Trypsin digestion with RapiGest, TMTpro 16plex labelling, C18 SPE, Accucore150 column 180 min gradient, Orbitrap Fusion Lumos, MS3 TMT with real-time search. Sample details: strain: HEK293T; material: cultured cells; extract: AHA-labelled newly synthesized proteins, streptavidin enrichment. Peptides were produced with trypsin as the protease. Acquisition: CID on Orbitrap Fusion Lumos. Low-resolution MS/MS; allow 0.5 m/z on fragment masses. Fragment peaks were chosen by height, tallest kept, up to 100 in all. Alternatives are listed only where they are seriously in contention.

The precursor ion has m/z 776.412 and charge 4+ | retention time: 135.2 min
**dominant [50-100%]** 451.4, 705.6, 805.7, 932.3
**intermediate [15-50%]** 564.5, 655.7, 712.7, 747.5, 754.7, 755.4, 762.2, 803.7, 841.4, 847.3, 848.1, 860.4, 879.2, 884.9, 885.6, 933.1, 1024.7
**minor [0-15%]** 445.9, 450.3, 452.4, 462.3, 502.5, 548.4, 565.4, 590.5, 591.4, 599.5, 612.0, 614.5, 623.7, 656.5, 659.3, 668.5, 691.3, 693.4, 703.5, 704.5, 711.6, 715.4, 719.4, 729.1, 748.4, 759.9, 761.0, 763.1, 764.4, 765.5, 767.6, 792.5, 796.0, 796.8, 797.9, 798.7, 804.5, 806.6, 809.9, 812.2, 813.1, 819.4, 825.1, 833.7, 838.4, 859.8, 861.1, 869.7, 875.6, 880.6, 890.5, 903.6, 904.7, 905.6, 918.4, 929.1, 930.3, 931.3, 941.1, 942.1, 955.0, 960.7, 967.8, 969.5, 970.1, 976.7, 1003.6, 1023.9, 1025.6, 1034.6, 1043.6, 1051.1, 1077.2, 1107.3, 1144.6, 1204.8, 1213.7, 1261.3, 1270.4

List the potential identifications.
1. [TMTpro]-AEISNAIDQYVTGTIGEDEDLIK[TMTpro] | 0.99

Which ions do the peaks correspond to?
451.4 = y_1, 452.4 = y_1 M+1, 564.5 = y_2, 565.4 = y_2 M+1, 590.5 = a_3, 612.0 = y_8 2+, 705.6 = b_4, 747.5 = y_11 2+, 792.5 = y_4, 797.9 = y_12 2+, 805.7 = b_12 2+, 819.4 = b_5, 825.1 = b_13-H2O 2+, 847.3 = y_13 2+, 884.9 = b_14 2+, 890.5 = b_6, 903.6 = y_5-H2O, 929.1 = y_14 2+, 932.3 = b_15-H2O 2+, 941.1 = b_15 2+, 969.5 = b_16 2+, 1003.6 = b_7, 1107.3 = y_17 2+, 1204.8 = b_20-H2O 2+ or y_8-H2O, 1213.7 = b_20 2+, 1261.3 = b_21-H2O 2+, 1270.4 = b_21 2+